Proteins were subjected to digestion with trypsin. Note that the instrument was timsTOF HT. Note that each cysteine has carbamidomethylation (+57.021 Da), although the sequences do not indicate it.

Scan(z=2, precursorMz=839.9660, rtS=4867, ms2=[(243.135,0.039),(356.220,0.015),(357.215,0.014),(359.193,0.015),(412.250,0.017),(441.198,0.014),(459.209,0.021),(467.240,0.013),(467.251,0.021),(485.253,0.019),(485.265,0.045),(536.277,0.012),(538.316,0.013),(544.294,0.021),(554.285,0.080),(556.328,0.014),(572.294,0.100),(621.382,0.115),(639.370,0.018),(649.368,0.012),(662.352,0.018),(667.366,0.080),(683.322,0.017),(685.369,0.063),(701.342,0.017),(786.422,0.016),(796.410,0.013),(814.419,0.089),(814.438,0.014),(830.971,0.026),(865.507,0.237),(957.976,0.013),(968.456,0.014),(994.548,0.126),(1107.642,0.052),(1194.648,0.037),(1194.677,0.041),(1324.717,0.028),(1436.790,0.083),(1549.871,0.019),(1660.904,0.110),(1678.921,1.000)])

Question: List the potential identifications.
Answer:
  EILESLEPFPLHVR - high, 99%

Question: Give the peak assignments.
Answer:
y5 621.382
y7 865.507
y8 994.548
y9 1107.642
y10 1194.677
y11^2 662.352
y12 1436.790
y13 1549.871
b2 243.135
b3 356.220
b4 485.265
b5 572.294
b6 685.369
b7 814.419
b4-H2O 467.251
b5-H2O 554.285
b6-H2O 667.366
b7-H2O 796.410
a7 786.422
precursor-H2O^2 830.971
precursor 1678.921
internal-ESLE 459.209

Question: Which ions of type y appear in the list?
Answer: y5, y7, y8, y9, y10, y11, y12 and y13.

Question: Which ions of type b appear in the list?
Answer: b2, b3, b4, b5, b6 and b7.

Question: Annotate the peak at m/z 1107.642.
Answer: Ion y9 is the peak at m/z 1107.642: the last 9 residues (LEPFPLHVR), charge 1+.

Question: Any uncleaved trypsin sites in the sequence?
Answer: Missed cleavages: none.